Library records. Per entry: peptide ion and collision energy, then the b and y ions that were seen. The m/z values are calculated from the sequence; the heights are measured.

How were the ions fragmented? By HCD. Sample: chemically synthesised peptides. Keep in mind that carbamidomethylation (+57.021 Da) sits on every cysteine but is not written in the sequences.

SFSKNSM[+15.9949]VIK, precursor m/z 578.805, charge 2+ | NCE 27
147.113 ... 42 y1
235.108 ... 37 b2
260.197 ... 24 y2
322.140 ... 11 b3
359.265 ... 5 y3
399.676 ... 12 b7++
418.239 ... 13 y7++
449.210 ... 10 b8++
450.235 ... 4 b4
461.755 ... 100 y8++
505.752 ... 2 b9++
535.289 ... 25 y9++
564.278 ... 8 b5
593.333 ... 13 y5
651.310 ... 2 b6
707.376 ... 46 y6
798.345 ... 11 b7
835.471 ... 15 y7
897.413 ... 24 b8
922.503 ... 56 y8
1010.498 ... 17 b9

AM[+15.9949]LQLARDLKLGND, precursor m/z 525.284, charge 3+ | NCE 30
134.045 ... 2 y1
219.080 ... 25 b2
248.088 ... 3 y2
305.109 ... 3 y3
332.164 ... 4 b3
418.193 ... 5 y4
465.754 ... 2 y8++
501.272 ... 8 y9++
546.288 ... 2 y5
557.814 ... 15 y10++
621.844 ... 31 y11++
659.372 ... 3 y6
678.386 ... 100 y12++
751.903 ... 8 y13++
1114.621 ... 1 y10

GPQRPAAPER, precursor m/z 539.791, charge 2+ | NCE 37
155.081 ... 12 b2
175.119 ... 61 y1
283.140 ... 4 b3
304.169 ... 1 b6++
320.674 ... 3 y6++
339.688 ... 5 b7++
388.214 ... 6 b8++
398.725 ... 5 y7++
401.214 ... 10 y3
439.241 ... 21 b4
462.754 ... 2 y8++
472.251 ... 5 y4
511.281 ... 4 y9++
543.289 ... 5 y5
607.331 ... 6 b6
640.341 ... 100 y6
678.368 ... 37 b7
775.421 ... 2 b8
904.464 ... 37 b9

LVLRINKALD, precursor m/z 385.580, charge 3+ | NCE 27
134.045 ... 3 y1
213.160 ... 10 b2
247.129 ... 18 y2
318.166 ... 2 y3
415.248 ... 3 y7++
419.287 ... 2 b7++
454.806 ... 16 b8++
471.790 ... 100 y8++
521.324 ... 59 y9++

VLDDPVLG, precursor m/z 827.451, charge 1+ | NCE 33
189.123 ... 13 y2
213.160 ... 48 b2
288.192 ... 6 y3
328.187 ... 16 b3
385.245 ... 72 y4
443.214 ... 73 b4
500.271 ... 4 y5
540.266 ... 100 b5
639.335 ... 69 b6
752.419 ... 21 b7

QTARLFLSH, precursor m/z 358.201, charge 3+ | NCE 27
156.077 ... 100 y1
243.109 ... 45 y2
252.134 ... 2 y4++
356.193 ... 30 y3
386.727 ... 12 y6++
422.245 ... 28 y7++
459.264 ... 6 b8++
472.769 ... 17 y8++
503.261 ... 13 y4
616.345 ... 4 y5
772.446 ... 2 y6

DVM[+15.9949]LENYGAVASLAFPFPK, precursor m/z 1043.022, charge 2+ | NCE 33
147.113 ... 4 y1
215.103 ... 16 b2
244.166 ... 69 y2
362.138 ... 100 b3
391.234 ... 9 y3
475.222 ... 20 b4
488.287 ... 88 y4
604.265 ... 14 b5
635.355 ... 36 y5
706.392 ... 19 y6
718.308 ... 4 b6
819.476 ... 7 y7
881.371 ... 11 b7
906.508 ... 17 y8
938.392 ... 2 b8
977.545 ... 29 y9
1009.430 ... 3 b9
1076.614 ... 18 y10
1147.651 ... 8 y11
1204.672 ... 39 y12
1367.736 ... 12 y13
1481.779 ... 14 y14
1610.821 ... 7 y15
1723.905 ... 2 y16

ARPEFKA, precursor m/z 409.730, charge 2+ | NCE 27
218.150 ... 11 y2
228.146 ... 13 b2
365.218 ... 20 y3
374.211 ... 42 y6++
454.241 ... 47 b4
591.314 ... 9 y5
601.309 ... 100 b5
729.404 ... 6 b6
747.415 ... 1 y6

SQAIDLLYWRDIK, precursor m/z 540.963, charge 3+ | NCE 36
147.113 ... 35 y1
216.098 ... 79 b2
260.197 ... 54 y2
287.135 ... 23 b3
375.224 ... 4 y3
440.737 ... 6 y6++
497.279 ... 8 y7++
515.246 ... 1 b5
531.325 ... 12 y4
553.821 ... 11 y8++
611.335 ... 11 y9++
667.877 ... 5 y10++
703.396 ... 10 y11++
717.404 ... 44 y5
880.468 ... 100 y6
993.552 ... 54 y7
1106.636 ... 18 y8
1221.663 ... 36 y9

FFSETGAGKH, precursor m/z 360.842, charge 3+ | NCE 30
156.077 ... 100 y1
206.619 ... 9 y4++
235.130 ... 7 y5++
284.172 ... 8 y2
285.653 ... 21 y6++
295.144 ... 16 b2
341.193 ... 19 y3
350.175 ... 3 y7++
382.176 ... 7 b3
393.691 ... 21 y8++
412.230 ... 19 y4
467.225 ... 6 y9++
469.252 ... 50 y5
570.299 ... 62 y6
699.342 ... 15 y7
786.374 ... 19 y8

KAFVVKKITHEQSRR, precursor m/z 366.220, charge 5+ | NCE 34
175.119 ... 43 y1
200.139 ... 3 b2
271.476 ... 9 y6+++
273.659 ... 14 y4++
305.158 ... 4 y7+++
338.180 ... 33 y5++
347.208 ... 8 b3
385.551 ... 5 y9+++
406.710 ... 41 y6++
428.249 ... 22 y10+++
446.276 ... 9 b4
457.234 ... 68 y7++
461.272 ... 13 y11+++
494.295 ... 11 y12+++
513.776 ... 88 y8++
543.318 ... 3 y13+++
546.311 ... 7 y4
577.823 ... 100 y9++
641.871 ... 42 y10++
675.353 ... 3 y5
691.405 ... 16 y11++
740.939 ... 1 y12++
812.412 ... 3 y6
913.460 ... 1 y7

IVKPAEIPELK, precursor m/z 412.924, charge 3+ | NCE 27
147.113 ... 12 y1
213.160 ... 14 b2
243.650 ... 37 y4++
260.197 ... 35 y2
300.192 ... 4 y5++
319.697 ... 6 b6++
341.255 ... 1 b3
389.239 ... 8 y3
448.758 ... 25 y8++
486.292 ... 100 y4
512.805 ... 26 y9++
562.340 ... 6 y10++
599.376 ... 8 y5
638.387 ... 59 b6
728.419 ... 3 y6
751.471 ... 5 b7
799.456 ... 2 y7
896.509 ... 31 y8

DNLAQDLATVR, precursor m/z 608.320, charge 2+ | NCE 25
175.119 ... 9 y1
230.077 ... 100 b2
274.187 ... 6 y2
343.161 ... 65 b3
375.235 ... 18 y3
401.725 ... 5 y7++
414.198 ... 26 b4
437.243 ... 2 y8++
446.272 ... 23 y4
493.785 ... 13 y9++
542.257 ... 4 b5
550.807 ... 1 y10++
559.356 ... 18 y5
657.284 ... 3 b6
674.383 ... 47 y6
770.368 ... 3 b7
802.442 ... 96 y7
841.405 ... 2 b8
873.479 ... 99 y8
986.563 ... 17 y9

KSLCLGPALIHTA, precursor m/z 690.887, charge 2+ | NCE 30
191.103 ... 9 y2
216.134 ... 8 b2
328.162 ... 70 y3
329.218 ... 11 b3
378.707 ... 2 b7++
414.226 ... 3 b8++
441.246 ... 10 y4
470.768 ... 5 b9++
489.249 ... 9 b4
554.330 ... 5 y5
595.839 ... 55 b11++
602.333 ... 20 b5
646.363 ... 38 b12++
659.354 ... 11 b6
722.420 ... 12 y7
779.441 ... 30 y8
827.444 ... 17 b8
892.525 ... 14 y9
940.528 ... 46 b9
1052.556 ... 13 y10
1053.613 ... 100 b10
1165.640 ... 8 y11
1190.671 ... 5 b11
1252.672 ... 14 y12